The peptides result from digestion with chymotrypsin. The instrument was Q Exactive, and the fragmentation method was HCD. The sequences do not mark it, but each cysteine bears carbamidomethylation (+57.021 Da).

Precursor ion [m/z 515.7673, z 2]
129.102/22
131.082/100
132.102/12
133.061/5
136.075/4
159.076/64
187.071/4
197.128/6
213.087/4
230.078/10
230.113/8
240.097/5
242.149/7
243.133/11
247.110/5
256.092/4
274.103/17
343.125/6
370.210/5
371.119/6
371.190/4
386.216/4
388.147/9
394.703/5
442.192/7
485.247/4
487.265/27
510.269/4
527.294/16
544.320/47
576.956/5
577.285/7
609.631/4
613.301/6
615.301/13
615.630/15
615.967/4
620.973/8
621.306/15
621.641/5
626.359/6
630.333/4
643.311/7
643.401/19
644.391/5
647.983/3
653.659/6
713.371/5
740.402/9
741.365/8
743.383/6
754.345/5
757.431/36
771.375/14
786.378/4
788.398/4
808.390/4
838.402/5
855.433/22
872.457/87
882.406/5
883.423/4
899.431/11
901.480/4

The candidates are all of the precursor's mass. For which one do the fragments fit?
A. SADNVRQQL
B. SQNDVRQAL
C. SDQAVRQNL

Candidate A. Matched b and y ions by option: 10 for A, 2 for B and 2 for C.

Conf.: 99%
Matched peaks: 131.08 [a2], 132.10 [y1], 159.08 [b2], 187.07 [int. AD], 230.08 [int. DN], 242.15 [y2-H2O], 243.13 [y2-NH3], 256.09 [b3-H2O], 274.10 [b3], 370.21 [y3-H2O], 371.12 [b4-NH3], 371.19 [y3-NH3], 388.15 [b4], 485.25 [int. DNVR], 527.29 [y4-NH3], 544.32 [y4], 626.36 [y5-NH3], 643.31 [b6], 740.40 [y6-NH3], 743.38 [a7], 754.35 [b7-NH3], 757.43 [y6], 771.38 [b7], 855.43 [y7-NH3], 872.46 [y7], 882.41 [b8-NH3], 899.43 [b8]